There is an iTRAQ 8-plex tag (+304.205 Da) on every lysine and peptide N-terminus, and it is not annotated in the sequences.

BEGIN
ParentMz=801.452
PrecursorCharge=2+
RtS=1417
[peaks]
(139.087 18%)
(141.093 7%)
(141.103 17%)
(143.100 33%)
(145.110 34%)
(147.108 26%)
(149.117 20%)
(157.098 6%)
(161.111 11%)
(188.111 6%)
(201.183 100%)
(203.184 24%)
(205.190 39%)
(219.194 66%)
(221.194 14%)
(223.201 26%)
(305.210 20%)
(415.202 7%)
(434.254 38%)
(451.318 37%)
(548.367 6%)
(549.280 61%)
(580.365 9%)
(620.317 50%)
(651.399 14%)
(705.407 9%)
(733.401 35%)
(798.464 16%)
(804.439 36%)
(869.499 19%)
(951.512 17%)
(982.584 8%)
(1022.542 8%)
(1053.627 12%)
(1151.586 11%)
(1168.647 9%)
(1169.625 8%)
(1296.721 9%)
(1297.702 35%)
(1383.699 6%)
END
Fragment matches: {"y1 +K": 451.318, "y2 +E": 580.365, "y3 +A": 651.399, "y4 +F": 798.464, "y5 +A": 869.499, "y6 +I": 982.584, "y7 +A": 1053.627, "y8 +D": 1168.647, "b1 +E": 434.254, "b2 +D": 549.280, "b3 +A": 620.317, "b4 +I": 733.401, "b5 +A": 804.439, "b6 +F": 951.512, "b7 +A": 1022.542, "b8 +E": 1151.586, "a4": 705.407, "whole tag": 305.210}
Candidates:
- EDAIAFAEK, 0.99
Modified residues: only the fixed ones | Molecular formula: C58[13C]14H116N16[15N]2O22 | Intensity explained: 44% | Protein: NADH dehydrogenase [ubiquinone] iron-sulfur protein 4, mitochondrial (A0A3Q1EJB6) | Organism: Acanthochromis polyacanthus | Order taken from the database: none

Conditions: The sample was taken from Acanthochromis polyacanthus. Sample details: material: whole brain; time: juvenile, 5 weeks old; extract: protein, tryptic peptides, SCX fractionated; mixed channels: control and elevated CO2 (short-term, long-term, inter-generational) for sensitive and tolerant parental phenotypes. Proteolysis: trypsin. Instrument = Q Exactive HF.